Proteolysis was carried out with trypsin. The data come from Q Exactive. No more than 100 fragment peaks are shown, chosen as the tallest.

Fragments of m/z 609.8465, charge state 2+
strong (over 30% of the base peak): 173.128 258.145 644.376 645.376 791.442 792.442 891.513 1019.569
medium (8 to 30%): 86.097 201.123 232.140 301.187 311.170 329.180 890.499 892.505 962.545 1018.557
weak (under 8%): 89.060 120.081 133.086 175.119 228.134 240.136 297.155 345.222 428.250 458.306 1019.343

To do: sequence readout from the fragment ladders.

Precursor m/z 609.8465, charge 2+, neutral mass 1217.678 Da.

y-ion ladder, read starting at the C-terminus, from H2O plus a proton (19.018):
y1 175.119: +156.101 = R
y2 232.140: +57.021 = G
y3 345.222: +113.082 = L/I
y4 458.306: +113.084 = L/I
y 644.376: +186.070 = perhaps W, or A + D, or E + G (order unknown)
y 791.442: +147.066 = F
y 890.499: +99.057 = V
y 1018.557: +128.058 = perhaps Q, or A + G (order unknown)
From: last y ion; to: whole peptide (MH+); difference: 200.13 = perhaps L/I + S, or T + V (order unknown)

For the b series, read from the N-terminus and start from a proton (1.007):
b2 201.123: +200.116 = perhaps L/I + S, or T + V (order unknown)
b3 258.145: +57.022 = G
b4 329.180: +71.035 = A
b5 428.250: +99.070 = V

Reading, N- to C-terminus: [gap 200.116]GAVF[gap 186.070]LLGR (unresolved stretches are given as masses). Mass does not tell L from I, so L stands for either.

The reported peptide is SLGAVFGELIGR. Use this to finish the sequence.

200.116: SL, 200.116 by calculation
186.070: GE, 186.064 by calculation
Calculated mass 1217.677 Da; observed 1217.678 Da.

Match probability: 99%
Fragment ions: 86.097 [imm L/I], 120.081 [imm F], 173.128 [a2+], 175.119 [y1+], 201.123 [b2+], 228.134 [internal GAV], 232.140 [y2+], 240.136 [b3-H2O+], 258.145 [b3+], 301.187 [a4+], 311.170 [b4-H2O+], 329.180 [b4+], 345.222 [y3+], 428.250 [b5+], 458.306 [y4+], 644.376 [y6+], 791.442 [y7+], 890.499 [y8+], 1018.557 [y10+]